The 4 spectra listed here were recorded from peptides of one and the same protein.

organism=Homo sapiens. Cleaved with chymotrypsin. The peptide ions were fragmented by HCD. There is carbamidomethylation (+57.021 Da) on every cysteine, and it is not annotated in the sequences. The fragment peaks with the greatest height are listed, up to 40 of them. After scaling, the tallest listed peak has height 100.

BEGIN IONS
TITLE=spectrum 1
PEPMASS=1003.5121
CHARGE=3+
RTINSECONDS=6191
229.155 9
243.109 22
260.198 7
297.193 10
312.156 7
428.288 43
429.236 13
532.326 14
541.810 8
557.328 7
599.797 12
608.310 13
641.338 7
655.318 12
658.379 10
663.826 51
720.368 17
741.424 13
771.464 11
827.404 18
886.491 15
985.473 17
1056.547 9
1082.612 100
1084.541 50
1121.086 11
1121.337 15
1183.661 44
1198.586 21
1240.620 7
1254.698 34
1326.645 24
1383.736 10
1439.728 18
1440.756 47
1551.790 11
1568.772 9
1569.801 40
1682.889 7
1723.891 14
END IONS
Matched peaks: 260.198 (y2), 428.288 (y4), 557.328 (y5), 658.379 (y6), 771.464 (y7), 886.491 (y8), 1082.612 (y10), 541.810 (y10++), 1183.661 (y11), 1254.698 (y12), 1383.736 (y13), 1440.756 (y14), 1569.801 (y15), 1682.889 (y16), 243.109 (b2), 641.338 (b5), 827.404 (b7), 985.473 (b9), 1084.541 (b10), 1198.586 (b11), 599.797 (b11++), 1326.645 (b12), 663.826 (b12++), 1439.728 (b13), 720.368 (b13++), 1568.772 (b14), 1551.790 (y15-H2O), 655.318 (b12-NH3++), 1056.547 (a10), 297.193 (int. PAK), 312.156 (int. PVN(+0.98)), 429.236 (int. VN(+0.98)LT)
Proposed peptide: NQELRADGTVNQIEGEATPVN(+0.98)LTEPAKL (secure)

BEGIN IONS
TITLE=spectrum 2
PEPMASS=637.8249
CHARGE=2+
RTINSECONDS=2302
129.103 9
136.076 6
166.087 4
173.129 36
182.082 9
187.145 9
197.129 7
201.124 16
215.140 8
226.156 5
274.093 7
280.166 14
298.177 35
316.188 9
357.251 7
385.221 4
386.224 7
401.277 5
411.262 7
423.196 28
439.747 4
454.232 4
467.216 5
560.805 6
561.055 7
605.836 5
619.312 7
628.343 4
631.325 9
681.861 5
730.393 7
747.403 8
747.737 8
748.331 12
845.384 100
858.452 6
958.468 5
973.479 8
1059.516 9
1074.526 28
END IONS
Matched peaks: 357.251 (y3), 631.325 (y5), 730.393 (y6), 858.452 (y7), 973.479 (y8), 1074.526 (y9), 201.124 (b2), 173.129 (a2)
Proposed peptide: TVTDQVNCPKL (secure)

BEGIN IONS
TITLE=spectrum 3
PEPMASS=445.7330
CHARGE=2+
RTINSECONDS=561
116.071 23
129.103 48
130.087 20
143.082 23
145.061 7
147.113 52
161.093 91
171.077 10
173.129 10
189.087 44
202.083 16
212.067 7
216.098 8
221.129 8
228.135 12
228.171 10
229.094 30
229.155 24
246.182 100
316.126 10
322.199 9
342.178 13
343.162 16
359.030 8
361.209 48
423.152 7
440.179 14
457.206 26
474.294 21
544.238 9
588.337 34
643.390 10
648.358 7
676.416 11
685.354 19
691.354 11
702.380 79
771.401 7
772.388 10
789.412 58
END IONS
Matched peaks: 147.113 (y1), 246.182 (y2), 361.209 (y3), 474.294 (y4), 588.337 (y5), 702.380 (y6), 789.412 (y7), 189.087 (b2), 129.103 (y1-H2O), 130.087 (y1-NH3), 228.171 (y2-H2O), 229.155 (y2-NH3), 685.354 (y6-NH3), 771.401 (y7-H2O), 772.388 (y7-NH3), 171.077 (b2-H2O), 161.093 (a2), 202.083 (int. SN), 228.135 (int. NI), 229.094 (int. NN), 316.126 (int. SNN), 342.178 (int. NNI), 343.162 (int. NID), 457.206 (int. NNID)
Proposed peptide: TSNNIDVK (secure)

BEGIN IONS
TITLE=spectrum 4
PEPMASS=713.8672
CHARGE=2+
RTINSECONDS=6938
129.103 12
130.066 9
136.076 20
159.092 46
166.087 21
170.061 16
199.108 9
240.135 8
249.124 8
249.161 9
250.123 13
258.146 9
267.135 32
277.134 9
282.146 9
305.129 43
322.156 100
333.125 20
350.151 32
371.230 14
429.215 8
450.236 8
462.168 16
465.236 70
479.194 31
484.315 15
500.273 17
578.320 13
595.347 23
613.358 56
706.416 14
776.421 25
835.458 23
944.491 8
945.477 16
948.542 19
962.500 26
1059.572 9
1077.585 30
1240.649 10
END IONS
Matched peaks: 166.087 (y1), 267.135 (y2), 465.236 (y4), 578.320 (y5), 706.416 (y6), 835.458 (y7), 948.542 (y8), 1077.585 (y9), 1240.649 (y10), 350.151 (b2), 479.194 (b3), 962.500 (b7), 249.124 (y2-H2O), 944.491 (b7-H2O), 945.477 (b7-NH3), 322.156 (a2), 199.108 (int. PT), 240.135 (int. EK-H2O), 258.146 (int. EK), 371.230 (int. IEK), 484.315 (int. IEKI), 500.273 (int. EIEK), 136.076 (Imm-Y), 159.092 (Imm-W)
Proposed peptide: WYEIEKIPTTF (secure)

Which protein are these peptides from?
Apolipoprotein D (APOD, P05090).

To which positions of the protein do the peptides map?
WYEIEKIPTTF (46-56), NQELRADGTVNQIEGEATPVNLTEPAKL (78-105), TSNNIDVK (168-175), TVTDQVNCPKL (178-188).

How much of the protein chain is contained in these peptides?
Coverage by residue: 58 of 189 (31%).